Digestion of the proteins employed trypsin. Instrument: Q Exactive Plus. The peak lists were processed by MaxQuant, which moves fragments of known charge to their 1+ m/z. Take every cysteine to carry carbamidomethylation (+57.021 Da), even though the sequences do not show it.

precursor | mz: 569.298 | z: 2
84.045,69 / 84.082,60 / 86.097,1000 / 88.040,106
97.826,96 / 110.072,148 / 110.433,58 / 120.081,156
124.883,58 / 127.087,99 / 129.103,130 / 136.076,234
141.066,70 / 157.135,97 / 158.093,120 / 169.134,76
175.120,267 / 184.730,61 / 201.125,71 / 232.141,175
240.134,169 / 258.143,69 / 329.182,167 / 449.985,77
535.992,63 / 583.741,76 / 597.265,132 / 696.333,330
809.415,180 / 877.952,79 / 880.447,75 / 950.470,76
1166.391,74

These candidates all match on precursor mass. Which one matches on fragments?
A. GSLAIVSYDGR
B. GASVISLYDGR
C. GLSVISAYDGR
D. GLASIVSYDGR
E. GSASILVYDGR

Answer: A

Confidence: 0.99
Marked peaks: {"L/I immonium": 86.097, "D immonium": 88.040, "Y immonium": 136.076, "y1-NH3": 158.093, "y1": 175.120, "internal-SL": 201.125, "y2": 232.141, "b3-H2O": 240.134, "b3": 258.143, "b4": 329.182, "y5": 597.265, "y6": 696.333, "y7": 809.415, "y8": 880.447}